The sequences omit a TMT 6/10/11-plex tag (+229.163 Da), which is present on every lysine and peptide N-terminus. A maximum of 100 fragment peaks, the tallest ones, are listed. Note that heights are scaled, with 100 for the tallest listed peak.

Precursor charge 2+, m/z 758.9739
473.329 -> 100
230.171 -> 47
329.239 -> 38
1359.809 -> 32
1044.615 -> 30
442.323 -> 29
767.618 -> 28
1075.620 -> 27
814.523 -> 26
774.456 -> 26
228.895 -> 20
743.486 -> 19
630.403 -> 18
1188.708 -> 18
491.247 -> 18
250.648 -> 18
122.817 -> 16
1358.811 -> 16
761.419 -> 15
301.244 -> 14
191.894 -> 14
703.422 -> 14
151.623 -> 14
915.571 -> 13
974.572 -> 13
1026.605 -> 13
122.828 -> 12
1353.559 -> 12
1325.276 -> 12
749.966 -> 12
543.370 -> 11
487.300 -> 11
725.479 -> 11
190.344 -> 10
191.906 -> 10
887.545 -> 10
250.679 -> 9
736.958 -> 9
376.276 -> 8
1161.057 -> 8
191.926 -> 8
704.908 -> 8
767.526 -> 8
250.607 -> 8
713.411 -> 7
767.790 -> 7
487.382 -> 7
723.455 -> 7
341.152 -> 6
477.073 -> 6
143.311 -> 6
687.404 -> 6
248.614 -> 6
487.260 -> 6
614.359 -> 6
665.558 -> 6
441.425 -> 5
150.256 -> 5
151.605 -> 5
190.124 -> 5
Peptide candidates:
1. VITSIATEPK - 99%
Error: +3.6 ppm; Share of listed intensity explained: 55%; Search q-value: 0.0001; Precursor neutral mass: 1515.933 Da
Explained peaks:
- whole tag, 230.171
- a1, 301.244
- b1, 329.239
- y1, 376.276
- b2, 442.323
- y2, 473.329
- b3, 543.370
- b4, 630.403
- y4, 703.422
- b5-H2O, 725.479
- b5, 743.486
- precursor-H2O++, 749.966
- y5, 774.456
- b6, 814.523
- y6, 887.545
- b7, 915.571
- y7, 974.572
- b8-H2O, 1026.605
- b8, 1044.615
- y8, 1075.620
- y9, 1188.708

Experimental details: Sample source (organism): Lacticaseibacillus rhamnosus. Conditions of this sample: strain: BS-Pro-8 (KCTC 15876BP); material: bacterial vesicles (extracellular vesicles and cell-derived vesicles, pooled); method: TMT 6-plex, nano-LC C18, Orbitrap Exploris 480; tmt channels: extracellular vesicles and cell-derived vesicles. Digestion enzyme: trypsin. Precursors were fragmented using HCD.